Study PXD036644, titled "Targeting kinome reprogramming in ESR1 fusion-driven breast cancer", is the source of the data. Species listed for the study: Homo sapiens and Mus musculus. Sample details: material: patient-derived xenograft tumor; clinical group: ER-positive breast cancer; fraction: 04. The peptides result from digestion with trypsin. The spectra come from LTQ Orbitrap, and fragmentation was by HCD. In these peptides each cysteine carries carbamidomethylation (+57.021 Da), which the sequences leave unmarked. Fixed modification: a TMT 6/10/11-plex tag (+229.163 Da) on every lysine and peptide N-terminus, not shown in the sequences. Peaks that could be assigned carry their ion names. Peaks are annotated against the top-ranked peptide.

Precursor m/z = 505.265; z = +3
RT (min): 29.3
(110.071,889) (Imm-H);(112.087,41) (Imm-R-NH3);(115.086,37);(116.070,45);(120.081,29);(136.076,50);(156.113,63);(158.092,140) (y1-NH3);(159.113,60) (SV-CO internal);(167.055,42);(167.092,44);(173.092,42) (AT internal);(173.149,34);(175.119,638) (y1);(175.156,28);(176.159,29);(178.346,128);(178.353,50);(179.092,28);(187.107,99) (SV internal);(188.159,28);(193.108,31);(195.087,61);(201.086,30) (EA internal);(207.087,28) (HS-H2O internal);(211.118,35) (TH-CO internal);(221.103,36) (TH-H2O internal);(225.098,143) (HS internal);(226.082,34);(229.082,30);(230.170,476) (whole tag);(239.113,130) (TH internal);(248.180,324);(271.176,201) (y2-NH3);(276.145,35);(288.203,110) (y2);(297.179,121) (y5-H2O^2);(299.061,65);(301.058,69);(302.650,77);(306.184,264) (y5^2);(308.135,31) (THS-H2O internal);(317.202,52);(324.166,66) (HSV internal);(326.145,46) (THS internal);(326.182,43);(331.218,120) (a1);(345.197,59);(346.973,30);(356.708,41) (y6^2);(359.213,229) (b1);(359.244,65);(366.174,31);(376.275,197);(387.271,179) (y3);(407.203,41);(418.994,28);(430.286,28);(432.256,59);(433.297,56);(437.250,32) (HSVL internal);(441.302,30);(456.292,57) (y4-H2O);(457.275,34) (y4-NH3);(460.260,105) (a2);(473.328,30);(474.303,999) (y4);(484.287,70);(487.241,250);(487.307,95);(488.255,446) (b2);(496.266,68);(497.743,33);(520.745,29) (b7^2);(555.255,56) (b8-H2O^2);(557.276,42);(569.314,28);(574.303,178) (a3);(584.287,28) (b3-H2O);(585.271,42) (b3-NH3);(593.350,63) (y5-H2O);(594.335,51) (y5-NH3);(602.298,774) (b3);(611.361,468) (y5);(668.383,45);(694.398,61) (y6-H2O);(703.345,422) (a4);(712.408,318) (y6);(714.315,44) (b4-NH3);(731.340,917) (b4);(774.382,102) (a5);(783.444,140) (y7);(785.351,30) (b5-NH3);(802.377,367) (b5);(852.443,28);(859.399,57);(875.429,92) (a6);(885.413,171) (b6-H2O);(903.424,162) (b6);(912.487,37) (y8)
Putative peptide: EENEATHSVLR
Match probability: 0.99
Monoisotopic mass: 1512.7735 Da | Intensity explained: 79% | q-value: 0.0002 | Species: Mus musculus | Precursor neutral mass: 1512.773 Da | Order taken from the database: none